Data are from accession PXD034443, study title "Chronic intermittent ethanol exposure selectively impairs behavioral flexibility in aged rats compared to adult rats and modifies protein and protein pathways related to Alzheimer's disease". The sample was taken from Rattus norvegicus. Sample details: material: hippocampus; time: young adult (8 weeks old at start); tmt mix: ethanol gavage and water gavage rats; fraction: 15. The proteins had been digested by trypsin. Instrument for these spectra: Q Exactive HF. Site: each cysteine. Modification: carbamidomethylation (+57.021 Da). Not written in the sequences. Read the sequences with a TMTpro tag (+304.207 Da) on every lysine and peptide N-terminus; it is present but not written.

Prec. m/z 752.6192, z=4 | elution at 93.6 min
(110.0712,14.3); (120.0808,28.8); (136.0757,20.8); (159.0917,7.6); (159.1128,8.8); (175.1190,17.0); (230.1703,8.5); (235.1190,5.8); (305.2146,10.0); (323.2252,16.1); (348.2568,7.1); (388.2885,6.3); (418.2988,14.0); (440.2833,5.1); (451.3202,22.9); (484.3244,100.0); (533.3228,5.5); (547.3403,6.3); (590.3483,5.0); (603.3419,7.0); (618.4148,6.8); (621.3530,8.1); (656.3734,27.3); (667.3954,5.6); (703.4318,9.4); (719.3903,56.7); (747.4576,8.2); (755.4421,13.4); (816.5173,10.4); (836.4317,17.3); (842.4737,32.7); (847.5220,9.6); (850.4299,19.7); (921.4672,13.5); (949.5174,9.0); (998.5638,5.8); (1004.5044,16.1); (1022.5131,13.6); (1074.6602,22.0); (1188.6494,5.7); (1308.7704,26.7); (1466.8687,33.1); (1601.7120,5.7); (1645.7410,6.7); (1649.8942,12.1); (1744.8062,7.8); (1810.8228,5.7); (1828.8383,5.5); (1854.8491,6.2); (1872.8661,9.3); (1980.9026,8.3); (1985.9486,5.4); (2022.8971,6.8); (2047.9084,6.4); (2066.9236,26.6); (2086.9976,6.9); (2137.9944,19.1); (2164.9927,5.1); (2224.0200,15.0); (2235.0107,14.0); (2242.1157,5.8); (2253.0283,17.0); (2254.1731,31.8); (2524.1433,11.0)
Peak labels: imm Y at 136.08; y1 at 175.12; intact tag at 305.21; b1 at 418.30; y4 at 484.32; b2 at 547.34; y6 at 656.37; b4 at 719.39; y7 at 755.44; y8 at 842.47; b5 at 850.43; b6 at 921.47; y10 at 998.56; b7-H2O at 1004.50; b7 at 1022.51; y15 at 1645.74; y16 at 1744.81; y17-H2O at 1854.85; y17 at 1872.87; y18 at 1985.95; b16 at 2066.92; y19 at 2087.00; b18-H2O at 2235.01; b18 at 2253.03; b21 at 2524.14
Match: LEGDMATIQVYEETSGVSVGDPVLR with a calcium ion in place of two protons (+37.947 Da) (unlocalised) 90%
From protein: V-type proton ATPase catalytic subunit A (Atp6v1a, A0A1W2Q641)
Protein positions: 103-127
Species: Rattus norvegicus
Measured neutral mass: 3006.448 Da